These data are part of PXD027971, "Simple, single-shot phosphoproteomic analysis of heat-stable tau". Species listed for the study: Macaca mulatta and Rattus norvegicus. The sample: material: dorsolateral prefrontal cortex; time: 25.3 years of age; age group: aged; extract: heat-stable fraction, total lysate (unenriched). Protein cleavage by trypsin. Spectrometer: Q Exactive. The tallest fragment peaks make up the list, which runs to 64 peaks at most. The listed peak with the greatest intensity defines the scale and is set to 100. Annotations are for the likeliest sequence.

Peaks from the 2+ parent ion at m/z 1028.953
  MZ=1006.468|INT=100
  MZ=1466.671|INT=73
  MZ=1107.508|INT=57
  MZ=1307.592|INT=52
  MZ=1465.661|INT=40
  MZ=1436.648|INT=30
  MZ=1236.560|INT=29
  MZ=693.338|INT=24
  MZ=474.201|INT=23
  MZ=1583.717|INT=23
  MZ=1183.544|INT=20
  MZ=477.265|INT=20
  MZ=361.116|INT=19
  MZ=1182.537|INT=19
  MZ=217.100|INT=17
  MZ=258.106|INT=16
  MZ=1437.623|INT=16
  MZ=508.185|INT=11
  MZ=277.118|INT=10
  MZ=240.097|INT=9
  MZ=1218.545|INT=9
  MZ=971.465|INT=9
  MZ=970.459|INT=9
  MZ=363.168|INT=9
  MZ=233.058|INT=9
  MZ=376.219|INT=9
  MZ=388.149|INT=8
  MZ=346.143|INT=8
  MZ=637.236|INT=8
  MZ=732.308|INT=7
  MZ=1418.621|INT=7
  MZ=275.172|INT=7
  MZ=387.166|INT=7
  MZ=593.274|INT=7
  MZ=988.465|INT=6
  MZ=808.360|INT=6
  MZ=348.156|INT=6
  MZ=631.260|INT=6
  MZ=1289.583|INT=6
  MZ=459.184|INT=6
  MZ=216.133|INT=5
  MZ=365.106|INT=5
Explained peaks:
275.172	y2 +QK
376.219	y3 +T
477.265	y4 +T
693.338	y6 +SE
808.360	y7 +D
1006.468	y9 +PT
1107.508	y10 +T
1236.560	y11 +E
1307.592	y12 +A
1436.648	y13 +E
1583.717	y14 +F
217.100	b2 +IC
346.143	b3 +E
474.201	b4 +Q
988.465	y9-H2O
1218.545	y11-H2O
1289.583	y12-H2O
1418.621	y13-H2O
732.308	b6-H2O
233.058	CE internal
240.097	EQ-H2O internal
258.106	EQ internal
277.118	FE internal
348.156	FEA internal
361.116	CEQ internal
508.185	CEQF internal
631.260	PTDSET internal
Peptide: ICEQFEAETPTDSETTQK - very high, 99%
Mods: none; Elemental formula: C85H133N21O36S; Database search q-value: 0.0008